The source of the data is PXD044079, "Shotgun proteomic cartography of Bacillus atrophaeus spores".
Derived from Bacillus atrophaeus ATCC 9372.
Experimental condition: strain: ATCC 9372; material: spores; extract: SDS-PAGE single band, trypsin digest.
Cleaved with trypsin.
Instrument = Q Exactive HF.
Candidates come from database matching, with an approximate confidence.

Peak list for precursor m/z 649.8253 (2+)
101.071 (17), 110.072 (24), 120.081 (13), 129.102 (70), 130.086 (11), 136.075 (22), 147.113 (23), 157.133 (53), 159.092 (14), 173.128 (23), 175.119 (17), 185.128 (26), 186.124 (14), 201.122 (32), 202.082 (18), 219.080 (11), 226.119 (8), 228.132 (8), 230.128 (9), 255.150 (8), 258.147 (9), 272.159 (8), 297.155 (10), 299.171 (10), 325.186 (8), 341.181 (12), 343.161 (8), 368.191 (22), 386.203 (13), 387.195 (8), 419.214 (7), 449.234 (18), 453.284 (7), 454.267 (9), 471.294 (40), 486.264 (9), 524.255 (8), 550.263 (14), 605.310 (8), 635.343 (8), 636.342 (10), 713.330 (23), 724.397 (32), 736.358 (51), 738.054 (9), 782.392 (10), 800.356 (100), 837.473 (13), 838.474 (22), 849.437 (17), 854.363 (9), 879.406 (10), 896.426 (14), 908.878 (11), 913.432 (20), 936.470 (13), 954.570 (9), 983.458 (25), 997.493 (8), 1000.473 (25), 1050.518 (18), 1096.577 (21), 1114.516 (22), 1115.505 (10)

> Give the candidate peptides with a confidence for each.
ALNSLSYEM(+15.99)VR
Match confidence: 0.99

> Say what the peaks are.
136.08 Y immonium, 157.13 a2, 175.12 y1, 185.13 b2, 299.17 b3, 368.19 b4-H2O, 386.20 b4, 486.26 y4-CH4SO, 550.26 y4, 713.33 y5, 736.36 y6-CH4SO, 800.36 y6, 936.47 y8-CH4SO, 1000.47 y8, 1050.52 y9-CH4SO, 1114.52 y9

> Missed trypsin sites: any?
Count: 0.

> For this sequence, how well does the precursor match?
A theoretical m/z of 649.8241 puts the error at +1.9 ppm.

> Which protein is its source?
3-hydroxyisobutyryl-CoA hydrolase (BATR1942_02830, A0ABN3Z7M7), residues 24 to 34.

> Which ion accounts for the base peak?
The peak at m/z 800.356 comes from y6, that is, the last 6 residues (SYEMVR), charge 1+.